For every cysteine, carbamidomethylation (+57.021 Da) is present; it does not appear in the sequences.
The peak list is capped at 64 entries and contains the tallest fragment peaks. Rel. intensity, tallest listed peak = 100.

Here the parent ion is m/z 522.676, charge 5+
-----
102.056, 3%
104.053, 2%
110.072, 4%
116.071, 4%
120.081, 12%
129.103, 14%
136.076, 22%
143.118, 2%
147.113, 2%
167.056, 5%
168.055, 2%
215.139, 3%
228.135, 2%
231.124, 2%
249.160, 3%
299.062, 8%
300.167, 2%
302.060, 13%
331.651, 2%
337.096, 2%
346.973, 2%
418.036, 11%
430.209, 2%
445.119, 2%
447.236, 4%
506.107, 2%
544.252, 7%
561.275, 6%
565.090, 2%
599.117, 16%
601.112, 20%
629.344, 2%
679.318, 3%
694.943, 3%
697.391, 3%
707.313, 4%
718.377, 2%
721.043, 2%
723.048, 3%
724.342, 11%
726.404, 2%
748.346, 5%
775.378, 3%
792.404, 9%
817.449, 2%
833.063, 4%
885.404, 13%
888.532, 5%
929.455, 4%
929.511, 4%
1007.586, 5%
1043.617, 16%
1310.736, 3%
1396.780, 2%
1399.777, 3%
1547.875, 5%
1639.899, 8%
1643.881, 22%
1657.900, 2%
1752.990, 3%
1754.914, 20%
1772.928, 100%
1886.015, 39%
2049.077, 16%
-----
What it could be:
1. KGNFNYIEFTRILKHGAKDKDD: 90%
Mods: none
Calculated monoisotopic mass: 2608.3398 Da
Explained intensity: 58%
Observed mass: 2608.344 Da
Order not shown by the fragments: K1-N3, F9-K14, G16-D22
Interpreted peaks: 748.346 (y7) | 885.404 (y8) | 1643.881 (y14) | 1772.928 (y15) | 1886.015 (y16) | 629.344 (y16+++) | 2049.077 (y17) | 300.167 (b3) | 447.236 (b4) | 561.275 (b5) | 724.342 (b6) | 1754.914 (y15-H2O) | 430.209 (b4-NH3) | 544.252 (b5-NH3) | 707.313 (b6-NH3) | 102.056 (imm(E)) | 110.072 (imm(H)) | 120.081 (imm(F)) | 136.076 (imm(Y))

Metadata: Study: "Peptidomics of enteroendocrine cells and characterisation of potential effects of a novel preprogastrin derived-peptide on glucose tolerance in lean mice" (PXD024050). Taxon: Mus musculus. No protease was added before measurement. The instrument was Q Exactive.